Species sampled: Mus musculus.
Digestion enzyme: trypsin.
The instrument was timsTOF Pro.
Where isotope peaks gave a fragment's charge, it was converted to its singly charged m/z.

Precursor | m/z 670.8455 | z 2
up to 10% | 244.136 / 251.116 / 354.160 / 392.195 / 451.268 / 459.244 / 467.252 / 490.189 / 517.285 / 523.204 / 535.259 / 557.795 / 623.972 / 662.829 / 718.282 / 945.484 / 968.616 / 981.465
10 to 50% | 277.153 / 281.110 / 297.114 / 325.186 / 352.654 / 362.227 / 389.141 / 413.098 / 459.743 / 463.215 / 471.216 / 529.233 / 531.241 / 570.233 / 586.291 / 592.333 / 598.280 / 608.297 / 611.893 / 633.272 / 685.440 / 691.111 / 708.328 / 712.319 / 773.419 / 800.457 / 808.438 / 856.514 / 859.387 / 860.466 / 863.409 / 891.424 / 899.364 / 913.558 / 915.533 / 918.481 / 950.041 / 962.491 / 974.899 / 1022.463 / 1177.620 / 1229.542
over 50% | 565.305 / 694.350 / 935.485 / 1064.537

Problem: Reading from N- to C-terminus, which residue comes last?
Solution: Arginine, R.

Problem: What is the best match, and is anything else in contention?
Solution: YLEQLENYLR, 99%

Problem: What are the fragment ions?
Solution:
mz,ion
451.268,y3
565.305,y4
694.350,y5
935.485,y7
1064.537,y8
1177.620,y9
277.153,b2
918.481,y7-NH3
459.244,y7-H2O^2+
459.743,y7-NH3^2+